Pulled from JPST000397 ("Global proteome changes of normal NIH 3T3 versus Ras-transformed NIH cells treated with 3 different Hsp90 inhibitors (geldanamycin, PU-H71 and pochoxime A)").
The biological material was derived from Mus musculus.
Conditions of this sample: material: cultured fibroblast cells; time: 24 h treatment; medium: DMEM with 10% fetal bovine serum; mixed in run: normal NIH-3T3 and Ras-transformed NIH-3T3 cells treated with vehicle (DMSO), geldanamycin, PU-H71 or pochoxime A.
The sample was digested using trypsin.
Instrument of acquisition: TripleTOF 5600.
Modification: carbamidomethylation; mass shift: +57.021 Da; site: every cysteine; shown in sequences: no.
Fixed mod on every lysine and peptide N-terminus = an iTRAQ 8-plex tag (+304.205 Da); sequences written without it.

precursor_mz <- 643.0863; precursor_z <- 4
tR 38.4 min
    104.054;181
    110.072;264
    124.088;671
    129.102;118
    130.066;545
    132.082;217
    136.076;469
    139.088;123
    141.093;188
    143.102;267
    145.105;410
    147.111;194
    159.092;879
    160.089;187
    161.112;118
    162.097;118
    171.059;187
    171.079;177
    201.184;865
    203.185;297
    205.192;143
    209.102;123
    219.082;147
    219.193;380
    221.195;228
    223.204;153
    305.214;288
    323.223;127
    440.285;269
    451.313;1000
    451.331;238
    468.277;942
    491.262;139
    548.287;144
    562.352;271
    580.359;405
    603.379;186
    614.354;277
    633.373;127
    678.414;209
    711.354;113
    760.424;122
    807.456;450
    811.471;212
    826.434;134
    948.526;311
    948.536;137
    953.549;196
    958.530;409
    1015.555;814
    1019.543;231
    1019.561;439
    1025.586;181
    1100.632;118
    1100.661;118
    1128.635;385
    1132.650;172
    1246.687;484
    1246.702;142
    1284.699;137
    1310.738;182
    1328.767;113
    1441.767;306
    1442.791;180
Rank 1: YPIEHGIITNWDDMEK
Estimated probability: 99%
Precursor error: +0.7 ppm; Share of listed intensity explained: 35%; Bonds covered: 9 of 15; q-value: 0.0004; Order not shown by the fragments: P2-I3, H5-I8, W11-D12, D13-M14
Ions assigned:
104.054  imm. M
110.072  imm. H
136.076  imm. Y
159.092  imm. W
305.214  whole tag
440.285  a1
451.313  y1
468.277  b1
562.352  y2-H2O
580.359  y2
614.354  b8^2
678.414  b3
807.456  b4
826.434  y4
1310.738  b9-H2O
1328.767  b9
1442.791  b10